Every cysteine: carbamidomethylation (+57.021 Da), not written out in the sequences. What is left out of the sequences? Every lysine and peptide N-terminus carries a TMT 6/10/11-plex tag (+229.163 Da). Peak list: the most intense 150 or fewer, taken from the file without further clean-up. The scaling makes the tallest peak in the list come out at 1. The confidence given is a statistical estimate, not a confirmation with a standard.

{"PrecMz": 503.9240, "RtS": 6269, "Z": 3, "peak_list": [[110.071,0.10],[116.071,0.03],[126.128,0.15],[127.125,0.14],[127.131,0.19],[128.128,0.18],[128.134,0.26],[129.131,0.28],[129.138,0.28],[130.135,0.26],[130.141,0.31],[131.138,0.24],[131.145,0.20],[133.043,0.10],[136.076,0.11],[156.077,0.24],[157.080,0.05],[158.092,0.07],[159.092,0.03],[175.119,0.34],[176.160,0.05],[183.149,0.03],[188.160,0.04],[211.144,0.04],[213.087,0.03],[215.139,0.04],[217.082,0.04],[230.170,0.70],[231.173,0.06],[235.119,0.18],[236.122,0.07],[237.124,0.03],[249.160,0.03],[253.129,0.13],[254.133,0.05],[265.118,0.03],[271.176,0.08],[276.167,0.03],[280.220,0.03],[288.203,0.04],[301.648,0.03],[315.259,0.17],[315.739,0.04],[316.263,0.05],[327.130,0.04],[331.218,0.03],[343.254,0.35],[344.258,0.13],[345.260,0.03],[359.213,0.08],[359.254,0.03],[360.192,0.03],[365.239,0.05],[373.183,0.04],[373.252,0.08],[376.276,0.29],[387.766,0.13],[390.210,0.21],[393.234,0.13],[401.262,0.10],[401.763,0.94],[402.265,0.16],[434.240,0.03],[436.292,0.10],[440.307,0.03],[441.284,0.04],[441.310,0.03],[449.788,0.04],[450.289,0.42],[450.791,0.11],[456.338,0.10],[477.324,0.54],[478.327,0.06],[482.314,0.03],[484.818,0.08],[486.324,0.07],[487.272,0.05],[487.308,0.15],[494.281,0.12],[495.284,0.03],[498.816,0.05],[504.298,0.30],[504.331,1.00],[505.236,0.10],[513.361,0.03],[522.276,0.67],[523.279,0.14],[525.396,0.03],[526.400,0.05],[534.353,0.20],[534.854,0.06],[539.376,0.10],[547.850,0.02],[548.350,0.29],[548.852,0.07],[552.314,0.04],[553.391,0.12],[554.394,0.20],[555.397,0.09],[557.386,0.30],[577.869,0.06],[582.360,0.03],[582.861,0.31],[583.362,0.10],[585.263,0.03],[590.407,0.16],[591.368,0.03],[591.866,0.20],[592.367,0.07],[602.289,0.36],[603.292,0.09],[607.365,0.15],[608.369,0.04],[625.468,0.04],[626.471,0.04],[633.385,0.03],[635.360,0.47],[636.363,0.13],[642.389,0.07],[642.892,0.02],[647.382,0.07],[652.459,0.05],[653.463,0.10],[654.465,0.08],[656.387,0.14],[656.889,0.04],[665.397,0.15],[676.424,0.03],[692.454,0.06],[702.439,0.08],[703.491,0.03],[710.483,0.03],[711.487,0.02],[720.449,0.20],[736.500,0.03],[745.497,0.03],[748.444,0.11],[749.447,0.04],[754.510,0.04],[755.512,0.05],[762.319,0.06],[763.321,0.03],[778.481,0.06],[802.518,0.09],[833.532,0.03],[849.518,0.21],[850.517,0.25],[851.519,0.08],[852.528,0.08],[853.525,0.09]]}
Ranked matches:
1. YELLCPDNTR: 99%
Modified residues: only the fixed ones
Molecular formula: C62[13C]4H105N16[15N]O21S
Calculated monoisotopic mass: 1508.7496 Da
Bond coverage: 8 of 9
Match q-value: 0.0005
Observed mass: 1508.750 Da
Order taken from the database: P6-D7
Fragment ions: 126.128 -> tag reporter, 127.125 -> tag reporter, 127.131 -> tag reporter, 128.128 -> tag reporter, 128.134 -> tag reporter, 129.131 -> tag reporter, 129.138 -> tag reporter, 130.135 -> tag reporter, 130.141 -> tag reporter, 131.138 -> tag reporter, 131.145 -> tag reporter, 133.043 -> imm C(cam), 136.076 -> imm Y, 158.092 -> y1-NH3, 175.119 -> y1, 230.170 -> tag ion, 231.173 -> tag ion M+1, 276.167 -> y2, 301.648 -> y5²⁺, 327.130 -> int PDN, 365.239 -> a1, 373.183 -> y3-NH3, 390.210 -> y3, 393.234 -> b1, 494.281 -> a2, 495.284 -> a2 M+1, 522.276 -> b2, 523.279 -> b2 M+1, 585.263 -> y5-NH3, 602.289 -> y5, 603.292 -> y5 M+1, 607.365 -> a3, 608.369 -> a3 M+1, 635.360 -> b3, 636.363 -> b3 M+1, 720.449 -> a4, 748.444 -> b4, 749.447 -> b4 M+1, 762.319 -> y6, 763.321 -> y6 M+1

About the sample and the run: The sample material stems from Sus scrofa domesticus. Sample conditions: material: lung tissue; tmt mix: control and hydrogen sulfide inhalation lung samples; fraction: fraction 4. Protein cleavage by trypsin. How were the spectra acquired? On Orbitrap Fusion Lumos, using HCD.